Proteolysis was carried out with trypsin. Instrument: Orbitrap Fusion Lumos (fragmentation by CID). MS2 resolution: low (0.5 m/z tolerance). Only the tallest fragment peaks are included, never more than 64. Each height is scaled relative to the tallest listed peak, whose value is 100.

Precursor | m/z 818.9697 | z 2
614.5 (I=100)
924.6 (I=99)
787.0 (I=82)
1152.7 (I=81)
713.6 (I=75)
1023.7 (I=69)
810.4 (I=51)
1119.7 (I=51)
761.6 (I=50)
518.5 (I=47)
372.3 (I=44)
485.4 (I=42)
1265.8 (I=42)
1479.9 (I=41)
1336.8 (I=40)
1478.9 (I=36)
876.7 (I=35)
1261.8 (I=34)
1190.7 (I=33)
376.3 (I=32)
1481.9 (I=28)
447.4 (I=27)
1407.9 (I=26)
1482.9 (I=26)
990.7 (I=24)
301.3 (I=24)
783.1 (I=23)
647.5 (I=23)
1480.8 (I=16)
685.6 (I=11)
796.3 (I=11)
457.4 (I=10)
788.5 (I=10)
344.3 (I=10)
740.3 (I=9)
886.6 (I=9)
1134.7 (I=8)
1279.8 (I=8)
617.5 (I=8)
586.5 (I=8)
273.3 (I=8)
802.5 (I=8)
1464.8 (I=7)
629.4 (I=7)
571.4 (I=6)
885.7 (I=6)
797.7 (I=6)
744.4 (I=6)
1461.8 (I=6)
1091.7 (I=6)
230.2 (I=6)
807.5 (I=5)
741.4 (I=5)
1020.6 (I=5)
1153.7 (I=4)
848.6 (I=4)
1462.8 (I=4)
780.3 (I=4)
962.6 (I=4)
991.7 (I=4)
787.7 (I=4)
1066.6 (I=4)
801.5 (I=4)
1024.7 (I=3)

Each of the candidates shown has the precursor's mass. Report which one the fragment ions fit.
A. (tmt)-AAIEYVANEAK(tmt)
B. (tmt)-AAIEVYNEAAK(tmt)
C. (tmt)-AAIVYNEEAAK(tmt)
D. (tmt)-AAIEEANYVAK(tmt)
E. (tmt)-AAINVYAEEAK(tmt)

The peptide is (tmt)-AAIEVYNEAAK(tmt) (B). How many b and y ions does each candidate match? 14 for A, 20 for B, 14 for C, 13 for D and 10 for E.

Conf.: almost certain
Interpreted peaks:
614.5,b4
924.6,y6
1152.7,y8
713.6,b5
1023.7,y7
810.4,parent-H2O++
1119.7,b8
761.6,y5
518.5,y3
372.3,b2
485.4,b3
1265.8,y9
1336.8,y10
876.7,b6
1261.8,b10
1190.7,b9
376.3,y1
447.4,y2
990.7,b7
301.3,b1
647.5,y4
685.6,a5
457.4,a3
344.3,a2
1134.7,y8-H2O
586.5,a4
273.3,a1
629.4,y4-H2O
744.4,y5-NH3
1091.7,a8
1153.7,y8 isotope
848.6,a6
962.6,a7
991.7,b7 isotope
1024.7,y7 isotope